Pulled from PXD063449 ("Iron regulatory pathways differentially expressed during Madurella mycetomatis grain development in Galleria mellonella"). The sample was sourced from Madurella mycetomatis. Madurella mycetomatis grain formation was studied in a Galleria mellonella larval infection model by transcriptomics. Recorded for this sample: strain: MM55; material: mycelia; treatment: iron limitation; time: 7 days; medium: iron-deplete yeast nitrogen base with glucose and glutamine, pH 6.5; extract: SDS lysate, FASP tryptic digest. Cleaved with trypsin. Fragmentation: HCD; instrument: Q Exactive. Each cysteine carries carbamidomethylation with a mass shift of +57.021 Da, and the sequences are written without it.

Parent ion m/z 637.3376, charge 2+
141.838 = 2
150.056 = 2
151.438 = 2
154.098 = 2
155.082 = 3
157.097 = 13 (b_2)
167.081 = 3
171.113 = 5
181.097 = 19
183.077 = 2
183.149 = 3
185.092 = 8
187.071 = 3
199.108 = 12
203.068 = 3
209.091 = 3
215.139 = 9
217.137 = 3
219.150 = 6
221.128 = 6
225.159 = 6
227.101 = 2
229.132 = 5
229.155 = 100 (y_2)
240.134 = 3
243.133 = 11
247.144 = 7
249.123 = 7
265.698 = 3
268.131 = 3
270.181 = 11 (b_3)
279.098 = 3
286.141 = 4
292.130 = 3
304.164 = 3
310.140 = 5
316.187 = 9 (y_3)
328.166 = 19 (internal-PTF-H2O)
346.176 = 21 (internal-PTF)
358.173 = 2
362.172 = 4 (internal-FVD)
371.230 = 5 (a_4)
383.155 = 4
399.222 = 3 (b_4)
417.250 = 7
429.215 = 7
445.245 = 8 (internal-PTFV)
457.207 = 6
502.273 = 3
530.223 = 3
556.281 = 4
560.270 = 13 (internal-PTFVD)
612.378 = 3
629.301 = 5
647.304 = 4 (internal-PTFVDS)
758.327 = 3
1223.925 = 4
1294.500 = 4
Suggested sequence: GVIEPTFVDSPL
Posterior probability: 65%